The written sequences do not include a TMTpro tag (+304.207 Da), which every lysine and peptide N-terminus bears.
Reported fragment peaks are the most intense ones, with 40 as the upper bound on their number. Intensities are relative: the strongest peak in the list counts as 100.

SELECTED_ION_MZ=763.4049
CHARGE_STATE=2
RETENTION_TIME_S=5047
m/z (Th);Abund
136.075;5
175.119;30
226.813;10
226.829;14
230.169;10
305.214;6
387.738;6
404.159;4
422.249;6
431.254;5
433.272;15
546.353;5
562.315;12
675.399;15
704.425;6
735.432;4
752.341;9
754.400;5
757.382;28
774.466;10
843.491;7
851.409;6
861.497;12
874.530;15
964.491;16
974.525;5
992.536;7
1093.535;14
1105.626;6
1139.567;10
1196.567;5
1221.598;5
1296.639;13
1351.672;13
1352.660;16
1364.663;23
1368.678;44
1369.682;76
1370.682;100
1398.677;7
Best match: QELVSMLMDR - confident
Calculated mass: 1524.7965 Da
Cleavages seen: 8 of 9
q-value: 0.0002
Measured neutral mass: 1524.795 Da
Assignments: 175.119 y1 | 305.214 tag ion | 404.159 y3-NH3 | 433.272 b1 | 562.315 b2 | 675.399 b3 | 752.341 y6 | 754.400 parent-H2O++ | 774.466 b4 | 843.491 b5-H2O | 851.409 y7 | 861.497 b5 | 964.491 y8 | 974.525 b6-H2O | 992.536 b6 | 1093.535 y9 | 1105.626 b7

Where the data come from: Digestion was done with trypsin. Measurements were performed with Orbitrap Fusion Lumos as the instrument.